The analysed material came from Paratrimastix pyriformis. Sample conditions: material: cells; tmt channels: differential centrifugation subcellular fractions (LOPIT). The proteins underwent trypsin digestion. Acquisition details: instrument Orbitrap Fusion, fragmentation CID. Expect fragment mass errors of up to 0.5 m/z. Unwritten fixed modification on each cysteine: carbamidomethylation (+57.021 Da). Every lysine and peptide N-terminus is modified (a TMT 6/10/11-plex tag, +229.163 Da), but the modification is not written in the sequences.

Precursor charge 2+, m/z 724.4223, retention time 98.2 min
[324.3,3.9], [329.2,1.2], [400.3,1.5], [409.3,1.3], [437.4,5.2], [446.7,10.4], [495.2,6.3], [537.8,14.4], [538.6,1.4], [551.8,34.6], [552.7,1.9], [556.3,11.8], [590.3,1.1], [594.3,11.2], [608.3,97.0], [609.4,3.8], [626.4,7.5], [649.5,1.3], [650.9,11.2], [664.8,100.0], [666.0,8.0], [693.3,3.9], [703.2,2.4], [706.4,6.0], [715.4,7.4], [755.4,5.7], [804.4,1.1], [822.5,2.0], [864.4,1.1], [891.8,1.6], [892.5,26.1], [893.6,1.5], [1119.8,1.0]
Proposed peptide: VAPEEHPILLT
Estimated confidence: near certain, 99%
Theoretical neutral mass: 1446.8285 Da | Precursor error: +1.1 ppm | Matched intensity: 79% | Cleavages seen: 7 of 10 | Taxon: Paratrimastix pyriformis | Measured neutral mass: 1446.830 Da | Order not fixed by the main ion series: V1-A2, P3-E4
Identified fragments: 556.3 y5; 693.3 y6; 400.3 b2; 626.4 b4; 755.4 b5; 892.5 b6; 446.7 b6(2+); 495.2 b7(2+); 551.8 b8(2+); 664.8 b10(2+); 608.3 b4-18 or b9(2+); 715.4 prec-18(2+); 893.6 b6 M+1